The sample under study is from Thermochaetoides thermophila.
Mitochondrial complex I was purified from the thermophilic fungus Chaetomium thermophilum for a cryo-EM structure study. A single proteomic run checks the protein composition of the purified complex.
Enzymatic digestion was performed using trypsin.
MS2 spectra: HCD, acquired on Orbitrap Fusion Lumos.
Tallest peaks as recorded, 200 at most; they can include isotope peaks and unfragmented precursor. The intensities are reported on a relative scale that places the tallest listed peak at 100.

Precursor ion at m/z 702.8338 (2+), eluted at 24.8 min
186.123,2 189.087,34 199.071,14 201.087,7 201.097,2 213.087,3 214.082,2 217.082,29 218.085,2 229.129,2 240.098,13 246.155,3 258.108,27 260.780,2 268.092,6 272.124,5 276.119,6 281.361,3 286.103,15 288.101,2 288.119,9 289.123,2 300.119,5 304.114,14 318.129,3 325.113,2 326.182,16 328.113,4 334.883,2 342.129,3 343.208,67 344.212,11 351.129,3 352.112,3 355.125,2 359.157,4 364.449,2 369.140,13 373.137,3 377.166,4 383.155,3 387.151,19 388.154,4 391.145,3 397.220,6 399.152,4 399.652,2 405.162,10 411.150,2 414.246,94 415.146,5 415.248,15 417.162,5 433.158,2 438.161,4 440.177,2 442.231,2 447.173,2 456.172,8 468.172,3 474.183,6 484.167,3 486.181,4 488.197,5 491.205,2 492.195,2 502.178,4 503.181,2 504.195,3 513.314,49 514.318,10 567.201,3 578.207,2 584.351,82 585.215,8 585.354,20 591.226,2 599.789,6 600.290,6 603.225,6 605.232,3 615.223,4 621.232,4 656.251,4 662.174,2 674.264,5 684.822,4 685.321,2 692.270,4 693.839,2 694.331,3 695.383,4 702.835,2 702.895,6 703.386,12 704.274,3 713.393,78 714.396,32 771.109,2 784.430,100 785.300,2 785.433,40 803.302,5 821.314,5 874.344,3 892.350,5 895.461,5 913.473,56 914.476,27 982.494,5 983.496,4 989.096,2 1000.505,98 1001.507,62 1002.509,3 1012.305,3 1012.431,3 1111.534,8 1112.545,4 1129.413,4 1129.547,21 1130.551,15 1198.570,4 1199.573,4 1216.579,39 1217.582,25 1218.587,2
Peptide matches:
* TSSESEAEAVAPAR, high, 99%
Modified residues: none; Elemental formula: C56H93N17O25; Calculated monoisotopic mass: 1403.6529 Da; Precursor error: +0.1 ppm; Intensity explained: 85%; Protein: Gamma-butyrobetaine hydroxylase-like protein (CTHT_0019990, G0S378); Organism: Chaetomium thermophilum; Order not shown by the fragments: T1-S2, A13-R14
Peaks accounted for: 784.430 = y8, 1000.505 = y10, 414.246 = y4, 584.351 = y6, 713.393 = y7, 343.208 = y3, 1001.507 = y10 M+1, 913.473 = y9, 513.314 = y5, 785.433 = y8 M+1, 1216.579 = y12, 189.087 = b2, 714.396 = y7 M+1, 217.082 = internal SE, 914.476 = y9 M+1, 258.108 = b3-H2O, 1217.582 = y12 M+1, 1129.547 = y11, 585.354 = y6 M+1, 387.151 = b4-H2O, 326.182 = y3-NH3, 1130.551 = y11 M+1, 286.103 = internal SSE-H2O, 415.248 = y4 M+1, 199.071 = internal SE-H2O, 304.114 = internal SSE, 344.212 = y3 M+1, 405.162 = b4, 514.318 = y5 M+1, 288.119 = internal SEA, 1111.534 = y11-H2O, 201.087 = internal EA, 474.183 = b5-H2O, 600.290 = y12-H2O 2+ M+1, 603.225 = b6-H2O, 276.119 = b3, 397.220 = y4-NH3, 599.789 = y12-H2O 2+, 982.494 = y10-H2O, 803.302 = b8-H2O, 674.264 = b7-H2O, 417.162 = internal ESEA, 821.314 = b8, 895.461 = y9-H2O, 892.350 = b9, 272.124 = internal AEA, 621.232 = b6, 1198.570 = y12-H2O, 692.270 = b7, 983.496 = y10-H2O M+1, 388.154 = b4-H2O M+1, 377.166 = a4, 695.383 = y7-H2O, 1112.545 = y11-H2O M+1, 1199.573 = y12-H2O M+1, 1002.509 = y10 M+2, 391.145 = internal SSES, 246.155 = y2, 874.344 = b9-H2O, 492.195 = b5, 433.158 = internal SESE, 702.835 = parent 2+, 218.085 = internal SE M+1, 1218.587 = y12 M+2, 289.123 = internal SEA M+1, 229.129 = y2-NH3